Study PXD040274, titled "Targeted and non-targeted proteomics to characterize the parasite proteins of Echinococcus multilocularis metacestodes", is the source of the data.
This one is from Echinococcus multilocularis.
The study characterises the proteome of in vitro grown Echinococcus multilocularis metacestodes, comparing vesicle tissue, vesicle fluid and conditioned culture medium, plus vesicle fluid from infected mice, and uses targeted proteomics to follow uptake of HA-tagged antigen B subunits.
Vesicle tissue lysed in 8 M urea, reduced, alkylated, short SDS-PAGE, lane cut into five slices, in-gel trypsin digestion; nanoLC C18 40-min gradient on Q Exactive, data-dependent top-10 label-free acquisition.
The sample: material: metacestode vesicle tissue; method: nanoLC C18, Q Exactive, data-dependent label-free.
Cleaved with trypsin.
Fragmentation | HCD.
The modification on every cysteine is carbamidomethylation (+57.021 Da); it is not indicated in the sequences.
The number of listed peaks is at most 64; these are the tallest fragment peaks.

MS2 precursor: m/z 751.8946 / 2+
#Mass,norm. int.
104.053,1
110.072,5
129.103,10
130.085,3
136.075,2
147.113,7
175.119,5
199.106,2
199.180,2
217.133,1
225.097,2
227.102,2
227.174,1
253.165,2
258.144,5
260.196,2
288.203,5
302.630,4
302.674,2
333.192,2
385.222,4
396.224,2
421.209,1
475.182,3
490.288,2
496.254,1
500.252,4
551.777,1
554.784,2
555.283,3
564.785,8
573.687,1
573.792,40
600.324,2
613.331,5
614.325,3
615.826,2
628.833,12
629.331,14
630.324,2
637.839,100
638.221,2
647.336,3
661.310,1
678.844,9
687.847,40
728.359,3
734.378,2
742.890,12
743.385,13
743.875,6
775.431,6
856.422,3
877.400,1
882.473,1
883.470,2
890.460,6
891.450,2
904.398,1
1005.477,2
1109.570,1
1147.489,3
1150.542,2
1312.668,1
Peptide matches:
* LDLRDDRETLEK | 99%
PTMs: none | Formula: C62H107N19O24 | Theoretical neutral mass: 1501.7736 Da | Precursor mass error: +0.7 ppm | Source protein: Ras C3 botulinum toxin substrate 2 (EmuJ_000261400, A0A087W277) | Protein positions: 117-128 | Precursor neutral mass: 1501.775 Da
Peak annotations:
| m/z | ion |
|---|---|
| 129.103 | y1-H2O |
| 130.085 | y1-NH3 |
| 147.113 | y1 |
| 258.144 | y2-H2O |
| 385.222 | internal-DLR |
| 490.288 | y4 |
| 613.331 | b5 |
| 614.325 | b10(2+) |
| 628.833 | y10-H2O(2+) |
| 629.331 | y10-NH3(2+) |
| 637.839 | y10(2+) |
| 678.844 | b11(2+) |
| 728.359 | b6 |
| 742.890 | parent-H2O(2+) |
| 743.385 | parent-NH3(2+) |
| 775.431 | y6 |
| 890.460 | y7 |